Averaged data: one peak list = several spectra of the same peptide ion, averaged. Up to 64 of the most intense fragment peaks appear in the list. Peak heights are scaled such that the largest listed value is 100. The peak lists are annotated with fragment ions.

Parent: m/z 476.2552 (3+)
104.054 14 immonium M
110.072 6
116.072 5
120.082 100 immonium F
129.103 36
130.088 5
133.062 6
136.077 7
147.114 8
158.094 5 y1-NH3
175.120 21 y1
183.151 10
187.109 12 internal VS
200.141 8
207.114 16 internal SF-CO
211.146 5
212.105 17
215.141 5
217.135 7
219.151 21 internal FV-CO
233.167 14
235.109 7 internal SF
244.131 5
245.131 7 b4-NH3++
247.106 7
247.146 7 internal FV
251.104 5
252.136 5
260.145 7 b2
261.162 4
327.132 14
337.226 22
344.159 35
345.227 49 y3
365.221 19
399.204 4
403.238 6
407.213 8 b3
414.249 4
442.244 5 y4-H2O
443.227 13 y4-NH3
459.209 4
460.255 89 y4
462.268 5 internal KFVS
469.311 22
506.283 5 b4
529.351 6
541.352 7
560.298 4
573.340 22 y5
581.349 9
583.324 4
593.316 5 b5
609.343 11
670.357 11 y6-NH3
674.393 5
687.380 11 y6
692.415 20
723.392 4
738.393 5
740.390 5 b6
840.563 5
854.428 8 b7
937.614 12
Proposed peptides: {"MKFVSFNIN[Deamidated]GLR": "99%"}
Modified residues: deamidation on N9
Chemical formula: C65H103N17O17S
Theoretical neutral mass: 1425.7439 Da
Intensity explained: 54%
Order not fixed by the main ion series: M1-K2, G10-L11

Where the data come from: The biological source of the sample is Escherichia coli. Tandem mass spectra were obtained by HCD.